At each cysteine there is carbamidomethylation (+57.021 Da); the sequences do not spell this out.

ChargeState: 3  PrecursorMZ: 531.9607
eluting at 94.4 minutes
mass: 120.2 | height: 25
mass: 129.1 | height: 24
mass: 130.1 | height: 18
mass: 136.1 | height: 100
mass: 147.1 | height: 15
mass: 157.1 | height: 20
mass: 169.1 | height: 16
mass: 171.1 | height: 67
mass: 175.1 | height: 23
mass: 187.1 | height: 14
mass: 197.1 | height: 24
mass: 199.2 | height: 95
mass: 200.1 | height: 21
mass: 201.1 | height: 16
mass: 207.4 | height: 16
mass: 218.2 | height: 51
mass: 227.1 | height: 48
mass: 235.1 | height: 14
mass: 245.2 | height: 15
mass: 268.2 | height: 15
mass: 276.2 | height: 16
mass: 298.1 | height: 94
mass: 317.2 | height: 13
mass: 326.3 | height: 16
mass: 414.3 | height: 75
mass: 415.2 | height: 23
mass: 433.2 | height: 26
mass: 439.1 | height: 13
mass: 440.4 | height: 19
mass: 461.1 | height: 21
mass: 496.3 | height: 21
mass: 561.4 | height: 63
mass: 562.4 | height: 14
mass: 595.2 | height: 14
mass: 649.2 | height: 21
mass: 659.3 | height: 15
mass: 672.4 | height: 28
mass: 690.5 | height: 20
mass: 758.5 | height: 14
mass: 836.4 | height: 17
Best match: VVVPEAYFQFPVAK
Est. probability: 99%
Modifications: none; Monoisotopic mass: 1592.8603 Da; Error: +0.0 ppm; Backbone bonds with an ion: 8 of 13; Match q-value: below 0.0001; Protein match: Enoyl-CoA hydratase (MSMEG_5639, A0R3Y5); Taxon: Mycolicibacterium smegmatis; Order taken from the database: P4-Y7, F8-Q9
Fragment annotation:
120.2  immonium F
129.1  y1-H2O
136.1  immonium Y
147.1  y1
171.1  a2
199.2  b2
218.2  y2
298.1  b3 or b6^2
317.2  y3
414.3  y4
415.2  y4 isotope
496.3  a5
561.4  y5
562.4  y5 isotope
649.2  y11^2
672.4  y6-NH3
758.5  b7
836.4  y7

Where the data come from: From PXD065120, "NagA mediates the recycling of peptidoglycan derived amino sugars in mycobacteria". Biological source: Mycolicibacterium smegmatis. Sample conditions: material: whole cells; medium: Middlebrook 7H9; time: mid-exponential phase (OD600 0.8); genotype: wild type. Digestion protease: trypsin. For these measurements the instrument was Orbitrap Fusion. Expect fragment mass errors of up to 0.5 m/z.